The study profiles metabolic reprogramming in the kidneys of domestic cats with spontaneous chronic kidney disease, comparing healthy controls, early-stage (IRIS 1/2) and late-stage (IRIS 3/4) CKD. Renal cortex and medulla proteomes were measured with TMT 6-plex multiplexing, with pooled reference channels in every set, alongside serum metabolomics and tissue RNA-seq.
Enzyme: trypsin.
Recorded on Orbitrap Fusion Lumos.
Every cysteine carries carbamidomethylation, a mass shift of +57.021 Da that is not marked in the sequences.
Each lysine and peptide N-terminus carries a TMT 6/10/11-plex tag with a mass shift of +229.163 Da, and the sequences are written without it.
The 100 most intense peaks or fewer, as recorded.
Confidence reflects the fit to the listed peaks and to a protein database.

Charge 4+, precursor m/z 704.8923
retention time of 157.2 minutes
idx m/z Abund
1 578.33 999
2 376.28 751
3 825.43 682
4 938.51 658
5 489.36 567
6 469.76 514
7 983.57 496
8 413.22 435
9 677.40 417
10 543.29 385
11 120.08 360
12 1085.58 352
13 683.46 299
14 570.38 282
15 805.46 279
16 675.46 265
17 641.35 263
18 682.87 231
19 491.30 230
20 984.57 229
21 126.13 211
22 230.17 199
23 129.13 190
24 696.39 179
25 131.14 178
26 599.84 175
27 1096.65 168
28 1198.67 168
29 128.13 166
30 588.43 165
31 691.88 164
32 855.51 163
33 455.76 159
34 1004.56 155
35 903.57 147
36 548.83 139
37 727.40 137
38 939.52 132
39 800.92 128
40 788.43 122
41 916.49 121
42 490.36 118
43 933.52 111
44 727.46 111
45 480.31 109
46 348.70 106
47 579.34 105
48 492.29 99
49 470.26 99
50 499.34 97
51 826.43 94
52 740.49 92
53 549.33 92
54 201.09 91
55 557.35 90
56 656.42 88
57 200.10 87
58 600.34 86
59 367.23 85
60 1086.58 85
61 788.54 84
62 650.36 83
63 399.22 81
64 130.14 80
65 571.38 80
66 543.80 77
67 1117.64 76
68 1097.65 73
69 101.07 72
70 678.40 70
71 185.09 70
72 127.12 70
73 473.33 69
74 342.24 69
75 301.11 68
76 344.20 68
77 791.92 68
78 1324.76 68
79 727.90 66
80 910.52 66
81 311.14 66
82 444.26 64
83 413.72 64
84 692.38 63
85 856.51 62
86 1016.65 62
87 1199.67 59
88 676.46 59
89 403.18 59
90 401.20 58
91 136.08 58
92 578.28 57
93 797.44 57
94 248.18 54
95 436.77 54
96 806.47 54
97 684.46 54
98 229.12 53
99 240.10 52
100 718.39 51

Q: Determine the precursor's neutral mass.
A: 2815.540 Da. Working: subtract the proton mass 1.00728 from the m/z, then multiply by 4.

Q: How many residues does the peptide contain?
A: It has 21 residues.

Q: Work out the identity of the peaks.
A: 376.28 y1 +K; 491.30 y2 +D; 578.33 y3 +S; 677.40 y4 +V; 805.46 y5 +Q; 933.52 y6 +Q; 1004.56 y7 +A; 1117.64 y8 +I; 367.23 b1 +H; 480.31 b2 +I; 696.39 b4 +TD; 348.70 b4++; 825.43 b5 +E; 413.22 b5++; 938.51 b6 +I; 469.76 b6++; 1085.58 b7 +F; 543.29 b7++; 1198.67 b8 +L; 599.84 b8++; 650.36 b9++ +T; 800.92 b12++ +TAE; 788.43 y5-NH3; 916.49 y6-NH3; 641.35 b9-H2O++; 691.88 b10-H2O++; 727.40 b11-H2O++; 791.92 b12-H2O++; 797.44 a5; 910.52 a6; 939.52 parent+++; 200.10 int. AQ; 201.09 int. AE; 229.12 int. EV; 401.20 int. TAEV; 403.18 int. TTAE; 101.07 immonium Q; 120.08 immonium F; 230.17 cleaved tag; 126.13 reporter; 127.12 reporter; 128.13 reporter; 129.13 reporter; 130.14 reporter; 131.14 reporter; 413.72 b5++ 13C; 470.26 b6++ 13C; 543.80 b7++ 13C; 579.34 y3 13C; 600.34 b8++ 13C; 678.40 y4 13C; 692.38 b10-H2O++ 13C; 727.90 b11-H2O++ 13C; 806.47 y5 13C; 826.43 b5 13C; 1086.58 b7 13C; 1199.67 b8 13C

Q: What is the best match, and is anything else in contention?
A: HITDEIFLTTAEVIAQQVSDK
Certainty: 99%

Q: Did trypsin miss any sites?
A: No missed cleavages.

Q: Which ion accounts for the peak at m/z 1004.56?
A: The ion y7 gives the peak at m/z 1004.56; it corresponds to the last 7 residues (AQQVSDK), charge 1+.

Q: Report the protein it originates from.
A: Malic enzyme (ME1, A0ABI7X4M8), residues 484 to 504.

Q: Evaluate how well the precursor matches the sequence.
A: The m/z calculates to 704.8916, so the error is +1.0 ppm.